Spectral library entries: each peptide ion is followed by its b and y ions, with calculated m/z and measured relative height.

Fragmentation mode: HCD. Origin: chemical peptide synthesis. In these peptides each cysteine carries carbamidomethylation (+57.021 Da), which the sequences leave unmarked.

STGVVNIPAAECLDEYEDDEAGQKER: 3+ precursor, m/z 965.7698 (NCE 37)
175.119,500 (y1)
189.087,311 (b2)
246.108,860 (b3)
304.162,278 (y2)
345.177,1000 (b4)
409.212,104 (y7^2+)
432.257,306 (y3)
444.245,276 (b5)
524.239,63 (y9^2+)
558.288,138 (b6)
560.315,153 (y4)
617.337,546 (y5)
670.292,33 (y11^2+)
671.372,248 (b7)
688.374,673 (y6)
734.813,46 (y12^2+)
792.326,53 (y13^2+)
817.416,988 (y7)
848.868,33 (y14^2+)
928.884,128 (y15^2+)
932.443,928 (y8)
993.405,78 (y16^2+)
1028.924,102 (y17^2+)
1047.470,606 (y9)
1064.442,84 (y18^2+)
1112.969,642 (y19^2+)
1176.513,802 (y10)
1339.576,715 (y11)
1468.619,542 (y12)
1583.646,595 (y13)
1696.730,264 (y14)
1856.760,209 (y15)
1985.803,61 (y16)

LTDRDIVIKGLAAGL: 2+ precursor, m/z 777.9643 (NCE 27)
132.102,61 (y1)
189.123,95 (y2)
215.139,33 (b2)
260.160,92 (y3)
331.198,86 (y4)
407.227,10 (b7^2+)
444.282,36 (y5)
486.267,31 (b4)
501.303,125 (y6)
527.816,30 (b9^2+)
556.327,237 (b10^2+)
601.294,115 (b5)
612.869,233 (b11^2+)
613.385,195 (y12^2+)
629.398,280 (y7)
648.388,262 (b12^2+)
670.898,28 (y13^2+)
683.906,319 (b13^2+)
712.417,169 (b14^2+)
714.378,188 (b6)
721.422,236 (y14^2+)
742.482,124 (y8)
813.446,511 (b7)
841.551,42 (y9)
926.531,1000 (b8)
954.635,22 (y10)
1054.625,366 (b9)
1069.662,14 (y11)
1111.647,97 (b10)
1224.731,92 (b11)
1225.763,38 (y12)
1295.768,25 (b12)

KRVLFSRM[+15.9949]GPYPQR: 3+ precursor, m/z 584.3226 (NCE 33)
175.119,1000 (y1)
200.619,27 (y3^2+)
285.203,101 (b2)
303.178,39 (y2)
330.677,70 (y5^2+)
400.230,291 (y3)
444.282,159 (b7^2+)
660.346,167 (y5)
676.369,148 (b11^2+)
684.348,53 (y11^2+)
717.368,267 (y6)
733.882,110 (y12^2+)

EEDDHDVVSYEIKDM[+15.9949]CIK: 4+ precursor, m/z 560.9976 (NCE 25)
147.113,21 (y1)
259.092,10 (b2)
260.197,3 (y2)
371.120,7 (b6^2+)
405.696,16 (y6^2+)
405.863,42 (y9^3+)
420.228,5 (y3)
420.654,7 (b7^2+)
434.874,74 (y10^3+)
462.238,98 (y7^2+)
467.897,47 (y11^3+)
526.759,160 (y8^2+)
567.263,20 (y4)
584.948,16 (y14^3+)
608.291,272 (y9^2+)
623.290,49 (y15^3+)
651.807,1000 (y10^2+)
661.633,193 (y16^3+)
682.290,29 (y5)
701.341,179 (y11^2+)
704.647,30 (y17^3+)
741.232,6 (b6)
750.875,10 (y12^2+)
808.389,10 (y13^2+)
810.385,28 (y6)
840.301,9 (b7)
923.469,11 (y7)
991.393,7 (b16^2+)
1052.511,8 (y8)

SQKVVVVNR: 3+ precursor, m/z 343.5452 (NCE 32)
175.119,1000 (y1)
216.098,169 (b2)
289.162,252 (y2)
344.193,99 (b3)
388.230,655 (y3)
443.261,364 (b4)
487.299,358 (y4)
542.330,125 (b5)
586.367,124 (y5)
685.436,37 (y6)

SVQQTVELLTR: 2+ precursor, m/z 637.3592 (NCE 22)
175.119,54 (y1)
187.108,247 (b2)
276.167,231 (y2)
315.166,280 (b3)
389.251,175 (y3)
416.250,10 (y7^2+)
443.225,119 (b4)
480.280,8 (y8^2+)
502.335,154 (y4)
544.309,1000 (y9^2+)
593.843,35 (y10^2+)
631.377,449 (y5)
643.341,59 (b6)
730.446,317 (y6)
772.384,37 (b7)
831.493,426 (y7)
885.468,42 (b8)
959.552,440 (y8)
998.552,36 (b9)
1087.611,194 (y9)
1099.599,12 (b10)

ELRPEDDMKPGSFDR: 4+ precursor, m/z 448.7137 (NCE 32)
175.119,207 (y1)
290.146,108 (y2)
339.664,197 (y6^2+)
403.711,105 (y7^2+)
437.214,89 (y3)
465.207,12 (y12^3+)
469.232,55 (y8^2+)
524.246,50 (y4)
526.745,61 (y9^2+)
581.268,122 (y5)
584.259,52 (y10^2+)
678.317,1000 (b12^2+)
678.321,1000 (y6)
806.416,13 (y7)

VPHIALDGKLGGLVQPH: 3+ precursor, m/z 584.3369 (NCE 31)
156.077,373 (y1)
197.128,89 (b2)
253.130,1000 (y2)
334.187,196 (b3)
381.188,82 (y3)
410.737,57 (y8^2+)
447.271,92 (b4)
466.272,35 (b9^2+)
474.785,26 (y9^2+)
480.257,84 (y4)
503.296,186 (y10^2+)
518.309,52 (b5)
522.814,36 (b10^2+)
551.324,507 (b11^2+)
560.809,49 (y11^2+)
593.341,30 (y5)
617.351,70 (y12^2+)
631.393,49 (b6)
636.377,60 (b13^2+)
650.362,122 (y6)
652.870,314 (y13^2+)
685.911,36 (b14^2+)
707.383,445 (y7)
709.412,192 (y14^2+)
746.420,92 (b7)
749.941,35 (b15^2+)
777.941,142 (y15^2+)
803.441,65 (b8)
820.468,229 (y8)
826.468,43 (y16^2+)
931.536,50 (b9)
1005.584,18 (y10)
1120.611,22 (y11)
1304.732,31 (y13)

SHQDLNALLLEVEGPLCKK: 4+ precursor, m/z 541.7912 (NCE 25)
147.113,66 (y1)
225.098,50 (b2)
383.678,210 (b7^2+)
429.244,63 (y11^3+)
440.220,64 (b8^2+)
465.758,40 (y8^2+)
468.184,65 (b4)
530.279,291 (y9^2+)
586.821,731 (y10^2+)
643.363,1000 (y11^2+)
695.311,207 (b6)
702.397,192 (y6)
735.423,206 (y13^2+)
766.348,464 (b7)
792.445,51 (y14^2+)
831.439,142 (y7)
879.432,144 (b8)
930.508,48 (y8)

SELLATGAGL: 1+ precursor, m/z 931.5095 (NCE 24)
189.123,13 (y2)
217.082,20 (b2)
260.160,28 (y3)
317.182,30 (y4)
330.166,195 (b3)
418.230,641 (y5)
443.250,203 (b4)
489.267,507 (y6)
514.287,377 (b5)
602.351,178 (y7)
615.335,461 (b6)
672.356,329 (b7)
743.393,1000 (b8)
800.415,358 (b9)

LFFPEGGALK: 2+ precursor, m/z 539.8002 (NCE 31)
147.113,37 (y1)
260.197,19 (y2)
261.160,634 (b2)
331.234,16 (y3)
336.190,349 (y7^2+)
388.255,19 (y4)
408.228,23 (b3)
409.724,208 (y8^2+)
445.277,128 (y5)
574.320,99 (y6)
671.372,1000 (y7)
691.345,3 (b6)
818.441,552 (y8)
965.509,78 (y9)

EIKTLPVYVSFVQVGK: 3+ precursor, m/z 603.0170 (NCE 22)
147.113,15 (y1)
204.134,79 (y2)
243.134,14 (b2)
303.203,64 (y3)
339.203,24 (y6^2+)
341.710,78 (b6^2+)
382.719,73 (y7^2+)
391.245,37 (b7^2+)
431.261,90 (y4)
432.253,154 (y8^2+)
472.776,286 (b8^2+)
513.785,172 (y9^2+)
522.310,188 (b9^2+)
530.330,271 (y5)
565.826,110 (b10^2+)
585.361,57 (b5)
611.845,42 (y11^2+)
677.398,383 (y6)
688.895,30 (b12^2+)
752.924,19 (b13^2+)
764.430,1000 (y7)
781.482,337 (b7)
782.958,8 (y14^2+)
802.458,30 (b14^2+)
863.499,284 (y8)
944.545,393 (b8)
1026.562,150 (y9)
1043.614,36 (b9)
1125.630,6 (y10)
1130.646,10 (b10)